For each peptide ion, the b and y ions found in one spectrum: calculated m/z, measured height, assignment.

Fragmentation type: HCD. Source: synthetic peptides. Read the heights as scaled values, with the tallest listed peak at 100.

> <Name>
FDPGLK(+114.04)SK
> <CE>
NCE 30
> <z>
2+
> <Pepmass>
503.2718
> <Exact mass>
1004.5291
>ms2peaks
372.224=100 (y6++)
743.441=23 (y6)
263.103=11 (b2)
646.388=9 (y5)
476.283=5 (y3)
589.367=3 (y4)
234.145=2 (y2)
429.738=2 (y7++)
858.468=1 (y7)

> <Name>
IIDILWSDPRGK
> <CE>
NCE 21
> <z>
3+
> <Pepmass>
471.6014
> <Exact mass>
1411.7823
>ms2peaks
593.814=100 (y10++)
650.356=32 (y11++)
227.175=11 (b2)
457.288=9 (y4)
479.759=9 (y8++)
342.202=7 (b3)
536.301=6 (y9++)
659.347=6 (y6)
845.426=6 (y7)
229.148=5 (y4++)
423.217=5 (y7++)
455.286=3 (b4)
958.510=2 (y8)
572.315=1 (y5)

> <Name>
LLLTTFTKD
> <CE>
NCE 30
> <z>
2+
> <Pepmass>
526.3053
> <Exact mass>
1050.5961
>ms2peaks
825.435=100 (y7)
227.175=80 (b2)
712.351=50 (y6)
611.304=23 (y5)
363.187=17 (y3)
938.519=17 (y8)
262.140=15 (y2)
510.256=12 (y4)
340.259=6 (b3)
413.221=2 (y7++)
441.307=2 (b4)
134.045=1 (y1)

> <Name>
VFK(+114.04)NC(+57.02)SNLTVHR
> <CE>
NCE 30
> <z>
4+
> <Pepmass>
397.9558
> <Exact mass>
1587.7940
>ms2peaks
512.294=100 (y4)
411.246=64 (y3)
312.178=44 (y2)
175.119=32 (y1)
625.378=29 (y5)
739.421=13 (y6)
247.144=10 (b2)
826.453=9 (y7)
256.651=8 (y4++)
313.193=8 (y5++)
413.730=7 (y7++)
493.745=7 (y8++)
156.593=6 (y2++)
206.127=5 (y3++)
370.214=5 (y6++)
448.226=4 (y10+++)
489.282=4 (b3)
550.767=4 (y9++)
986.484=3 (y8)
1100.527=3 (y9)

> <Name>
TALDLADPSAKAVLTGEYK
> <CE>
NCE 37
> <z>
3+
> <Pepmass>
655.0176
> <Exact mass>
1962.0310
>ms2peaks
173.092=100 (b2)
632.351=83 (y12++)
310.176=50 (y2)
880.477=36 (y8)
710.372=28 (y6)
1263.694=27 (y12)
597.288=25 (y5)
147.113=22 (y1)
809.440=20 (y7)
496.240=17 (y4)
401.203=16 (b4)
1008.572=15 (y9)
725.383=10 (y14++)
839.438=10 (y16++)
583.824=9 (y11++)
1079.609=9 (y10)
689.864=8 (y13++)
781.925=8 (y15++)
1166.642=8 (y11)
286.176=7 (b3)
1378.721=5 (y13)
439.219=4 (y3)
504.790=4 (y9++)
540.308=4 (y10++)
895.980=3 (y17++)
1449.758=3 (y14)
514.287=2 (b5)

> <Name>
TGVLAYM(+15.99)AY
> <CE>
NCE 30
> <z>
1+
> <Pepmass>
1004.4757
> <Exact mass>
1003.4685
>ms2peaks
258.145=100 (b3)
442.266=85 (b5)
400.154=79 (y3)
371.229=45 (b4)
563.217=45 (y4)
605.329=44 (b6)
752.365=16 (b7)
159.076=15 (b2)
634.254=13 (y5)
253.118=10 (y2)

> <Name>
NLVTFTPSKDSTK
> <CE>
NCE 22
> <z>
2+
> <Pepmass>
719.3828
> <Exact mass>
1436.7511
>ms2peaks
1111.563=100 (y10)
605.819=69 (y11++)
327.203=52 (b3)
762.399=46 (y7)
228.134=45 (b2)
863.447=35 (y8)
1010.515=33 (y9)
1210.631=32 (y11)
556.285=22 (y10++)
335.193=14 (y3)
428.250=14 (b4)
1103.573=13 (b10)
676.366=11 (b6)
662.361=9 (y12++)
147.113=3 (y1)
450.219=3 (y4)
575.319=3 (b5)
1190.605=3 (b11)
1291.653=3 (b12)
248.160=2 (y2)

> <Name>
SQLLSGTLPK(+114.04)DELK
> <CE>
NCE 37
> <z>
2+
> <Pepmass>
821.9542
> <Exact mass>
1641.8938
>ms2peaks
216.098=100 (b2)
843.457=67 (y6)
329.182=34 (b3)
1201.642=14 (y10)
504.266=9 (y4)
956.541=8 (y7)
1114.610=7 (y9)
746.404=5 (y5)
1314.726=5 (y11)
147.113=3 (y1)
260.197=3 (y2)
1057.589=3 (y8)
389.239=2 (y3)
442.266=2 (b4)
1427.810=1 (y12)

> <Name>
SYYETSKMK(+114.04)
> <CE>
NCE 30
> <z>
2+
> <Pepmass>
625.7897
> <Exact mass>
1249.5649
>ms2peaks
708.371=100 (y5)
1000.477=84 (y7)
837.413=69 (y6)
251.103=61 (b2)
607.323=36 (y4)
392.196=25 (y2)
520.291=21 (y3)
261.156=20 (y1)
414.166=14 (b3)
500.742=9 (y7++)
990.424=9 (b8)
543.209=6 (b4)

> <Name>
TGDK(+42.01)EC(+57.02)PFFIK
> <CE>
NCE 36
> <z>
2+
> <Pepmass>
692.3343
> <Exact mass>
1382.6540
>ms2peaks
651.386=100 (y5)
811.417=73 (y6)
147.113=70 (y1)
940.460=62 (y7)
407.265=54 (y3)
260.197=47 (y2)
159.076=31 (b2)
274.103=22 (b3)
444.209=20 (b4)
733.282=20 (b6)
1110.565=18 (y8)
554.334=15 (y4)
573.251=14 (b5)
1225.592=11 (y9)
555.786=8 (y8++)
977.403=8 (b8)
1282.614=6 (y10)
830.335=3 (b7)
1124.472=2 (b9)
367.145=1 (b6++)

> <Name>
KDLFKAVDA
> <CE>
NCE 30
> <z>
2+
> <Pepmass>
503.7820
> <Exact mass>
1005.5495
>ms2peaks
504.282=100 (b4)
503.282=35 (y5)
205.082=22 (y2)
459.258=19 (b8++)
401.745=18 (b7++)
878.462=16 (y8)
763.435=13 (y7)
650.351=10 (y6)
244.129=9 (b2)
802.482=9 (b7)
632.377=7 (b5)
703.414=7 (b6)
357.213=4 (b3)
352.211=2 (b6++)
375.187=2 (y4)
304.150=1 (y3)